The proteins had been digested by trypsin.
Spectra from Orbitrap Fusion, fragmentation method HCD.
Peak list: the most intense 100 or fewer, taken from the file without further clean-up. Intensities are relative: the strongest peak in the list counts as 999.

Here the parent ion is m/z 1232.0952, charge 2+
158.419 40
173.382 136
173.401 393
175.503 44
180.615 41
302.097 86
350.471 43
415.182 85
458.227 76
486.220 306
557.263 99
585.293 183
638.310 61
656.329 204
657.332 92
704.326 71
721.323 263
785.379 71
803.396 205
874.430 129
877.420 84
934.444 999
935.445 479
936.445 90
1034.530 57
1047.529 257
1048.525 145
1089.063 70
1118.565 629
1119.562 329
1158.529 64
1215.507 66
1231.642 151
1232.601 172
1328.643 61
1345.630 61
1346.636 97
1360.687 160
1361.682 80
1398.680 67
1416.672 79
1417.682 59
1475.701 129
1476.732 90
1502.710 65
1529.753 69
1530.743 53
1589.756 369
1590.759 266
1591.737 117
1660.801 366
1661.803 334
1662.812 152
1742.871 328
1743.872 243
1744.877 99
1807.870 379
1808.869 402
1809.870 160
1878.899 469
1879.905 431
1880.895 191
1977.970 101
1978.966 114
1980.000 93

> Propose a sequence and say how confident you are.
* DGELAVAFANDEIAIGRPSSTC(+57.02)IG (confident)

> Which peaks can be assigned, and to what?
302.10 -> b3, 415.18 -> b4, 458.23 -> a5, 486.22 -> b5, 585.29 -> b6, 638.31 -> b7-H2O, 656.33 -> b7, 657.33 -> b7 iso1, 721.32 -> y7, 785.38 -> b8-H2O, 803.40 -> b8, 874.43 -> b9, 877.42 -> y8, 934.44 -> y9, 935.45 -> y9 iso1, 936.45 -> y9 iso2, 1047.53 -> y10, 1048.53 -> y10 iso1, 1118.57 -> y11, 1119.56 -> y11 iso1, 1215.51 -> b12-NH3, 1345.63 -> b13, 1346.64 -> b13 iso1, 1360.69 -> y13, 1361.68 -> y13 iso1, 1416.67 -> b14, 1417.68 -> b14 iso1, 1475.70 -> y14, 1529.75 -> b15, 1589.76 -> y15, 1590.76 -> y15 iso1, 1660.80 -> y16, 1661.80 -> y16 iso1, 1662.81 -> y16 iso2, 1742.87 -> b17, 1743.87 -> b17 iso1, 1744.88 -> b17 iso2, 1807.87 -> y17, 1808.87 -> y17 iso1, 1809.87 -> y17 iso2, 1878.90 -> y18, 1879.91 -> y18 iso1, 1880.90 -> y18 iso2, 1977.97 -> y19, 1978.97 -> y19 iso1

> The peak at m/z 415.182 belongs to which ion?
The signal at m/z 415.182 corresponds to b4, namely the first 4 residues (DGEL), charge 1+.

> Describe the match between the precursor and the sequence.
m/z calculated: 1232.0947. Resulting error: +0.4 ppm.

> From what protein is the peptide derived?
Uncharacterized protein (FEAC_30370, A0A0D8FPM5), residues 686 to 709.

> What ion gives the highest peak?
The ion at m/z 934.444 is y9, corresponding to the last 9 residues (GRPSSTCIG), charge 1+.